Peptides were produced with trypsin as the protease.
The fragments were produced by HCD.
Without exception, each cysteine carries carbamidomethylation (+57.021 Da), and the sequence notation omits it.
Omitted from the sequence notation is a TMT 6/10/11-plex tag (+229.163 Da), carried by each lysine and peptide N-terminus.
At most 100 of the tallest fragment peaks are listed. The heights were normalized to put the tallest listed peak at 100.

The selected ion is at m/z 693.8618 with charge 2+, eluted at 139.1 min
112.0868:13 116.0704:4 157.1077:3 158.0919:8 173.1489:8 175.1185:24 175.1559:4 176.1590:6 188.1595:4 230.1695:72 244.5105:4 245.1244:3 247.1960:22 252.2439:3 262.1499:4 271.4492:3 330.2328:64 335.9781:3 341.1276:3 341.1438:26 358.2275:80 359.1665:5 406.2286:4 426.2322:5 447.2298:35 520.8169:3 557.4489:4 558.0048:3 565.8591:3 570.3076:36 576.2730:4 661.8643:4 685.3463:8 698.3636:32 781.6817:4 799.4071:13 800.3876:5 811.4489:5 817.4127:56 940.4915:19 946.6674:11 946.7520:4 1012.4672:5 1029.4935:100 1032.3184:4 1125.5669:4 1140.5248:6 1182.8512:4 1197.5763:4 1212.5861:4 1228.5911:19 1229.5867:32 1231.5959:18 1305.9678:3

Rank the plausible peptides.
QPDQIEANSR [near certain]

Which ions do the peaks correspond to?
112.0868: immonium R-NH3
157.1077: y1-H2O
158.0919: y1-NH3
175.1185: y1
230.1695: whole tag
245.1244: y2-NH3
262.1499: y2
330.2328: a1
341.1438: PDQ internal
358.2275: b1
359.1665: y3-NH3
447.2298: y4
570.3076: b3
576.2730: y5
685.3463: parent-NH3²⁺
698.3636: b4
799.4071: y7-H2O
800.3876: y7-NH3
811.4489: b5
817.4127: y7
940.4915: b6
1012.4672: y9-NH3
1029.4935: y9
1125.5669: b8

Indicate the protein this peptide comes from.
Dynein beta chain, flagellar outer arm (ODA4, Q39565), residues 4465 to 4474; it is shared, with other genes numbering 1.

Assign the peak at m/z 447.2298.
Identity of m/z 447.2298: y4 - the last 4 residues (ANSR), charge 1+.

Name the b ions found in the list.
b1, b3, b4, b5, b6 and b8.